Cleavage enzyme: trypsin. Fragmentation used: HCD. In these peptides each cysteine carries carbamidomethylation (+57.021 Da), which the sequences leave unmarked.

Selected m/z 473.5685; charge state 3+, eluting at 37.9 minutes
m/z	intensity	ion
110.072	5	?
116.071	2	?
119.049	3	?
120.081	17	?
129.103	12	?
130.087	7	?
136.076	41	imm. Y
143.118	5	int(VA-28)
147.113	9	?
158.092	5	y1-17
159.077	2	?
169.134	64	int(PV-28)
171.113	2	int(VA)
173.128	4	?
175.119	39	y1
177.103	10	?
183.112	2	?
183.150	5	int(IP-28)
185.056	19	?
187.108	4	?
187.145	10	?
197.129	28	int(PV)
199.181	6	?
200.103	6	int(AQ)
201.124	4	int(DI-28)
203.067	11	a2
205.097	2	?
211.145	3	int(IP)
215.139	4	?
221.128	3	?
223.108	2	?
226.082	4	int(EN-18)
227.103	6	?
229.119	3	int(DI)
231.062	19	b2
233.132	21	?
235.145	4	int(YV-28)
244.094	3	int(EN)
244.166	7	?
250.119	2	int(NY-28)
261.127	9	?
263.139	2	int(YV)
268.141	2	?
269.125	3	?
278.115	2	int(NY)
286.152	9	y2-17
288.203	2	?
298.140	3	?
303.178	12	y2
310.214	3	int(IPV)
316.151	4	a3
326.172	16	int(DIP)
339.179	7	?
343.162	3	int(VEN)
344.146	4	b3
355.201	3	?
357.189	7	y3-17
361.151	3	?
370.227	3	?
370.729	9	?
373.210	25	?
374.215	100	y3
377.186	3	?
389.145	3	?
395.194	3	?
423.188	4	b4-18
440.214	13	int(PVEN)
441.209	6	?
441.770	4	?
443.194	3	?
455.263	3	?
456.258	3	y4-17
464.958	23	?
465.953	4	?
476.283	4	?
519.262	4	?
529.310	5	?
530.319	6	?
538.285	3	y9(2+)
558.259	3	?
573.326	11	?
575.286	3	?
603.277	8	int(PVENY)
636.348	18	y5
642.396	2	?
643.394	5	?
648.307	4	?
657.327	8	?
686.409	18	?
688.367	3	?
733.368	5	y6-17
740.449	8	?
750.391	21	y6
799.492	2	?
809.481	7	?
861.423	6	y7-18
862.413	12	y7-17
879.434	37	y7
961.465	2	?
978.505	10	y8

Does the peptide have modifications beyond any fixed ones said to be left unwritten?
No, none.

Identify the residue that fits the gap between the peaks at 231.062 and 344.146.
A gap of 113.084 fits leucine or isoleucine (L/I), residue mass 113.084.

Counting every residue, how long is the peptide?
Residue count: 12.

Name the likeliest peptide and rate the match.
DDIPVENYVAQR [near certain, 99%]